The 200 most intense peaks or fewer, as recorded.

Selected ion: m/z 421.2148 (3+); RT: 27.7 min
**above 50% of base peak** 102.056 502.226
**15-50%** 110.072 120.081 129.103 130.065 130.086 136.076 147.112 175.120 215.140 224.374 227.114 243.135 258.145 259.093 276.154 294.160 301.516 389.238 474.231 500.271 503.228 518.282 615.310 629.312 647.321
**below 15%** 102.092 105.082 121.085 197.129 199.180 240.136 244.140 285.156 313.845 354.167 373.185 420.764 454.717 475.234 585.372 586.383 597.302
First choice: SREELEELEK (prob. 0.99)
Mods: none; Molecular formula: C52H88N14O22; Mass error: +2.2 ppm; Cleavages seen: 7 of 9; Source protein: Tyrosine--tRNA ligase (tyrS, A0ABY6I6N4); Taxon: Streptomyces peucetius; Neutral mass: 1260.623 Da; Stretches of unproven order: S1-E3
Annotated peaks:
y1: 147.112
y2: 276.154
y3: 389.238
y4: 518.282
y5: 647.321
b3: 373.185
b4: 502.226
b5: 615.310
y1-H2O: 129.103
y1-NH3: 130.086
y2-H2O: 258.145
y2-NH3 2+: 130.065
y4-H2O: 500.271
y5-H2O: 629.312
b2-NH3: 227.114
b5-H2O: 597.302
a4: 474.231
internal-EL-CO: 215.140
internal-EL: 243.135
internal-EE: 259.093
immonium E: 102.056
a4 isotope: 475.234
b4 isotope: 503.228

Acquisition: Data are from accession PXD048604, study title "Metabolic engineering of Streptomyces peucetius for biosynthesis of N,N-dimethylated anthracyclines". The sample is from Streptomyces peucetius subsp. caesius. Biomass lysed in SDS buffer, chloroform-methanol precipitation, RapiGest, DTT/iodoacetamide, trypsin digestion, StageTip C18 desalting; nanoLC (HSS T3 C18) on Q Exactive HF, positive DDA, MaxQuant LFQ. Proteins were subjected to digestion with trypsin. Precursors were fragmented using HCD; instrument: Q Exactive HF.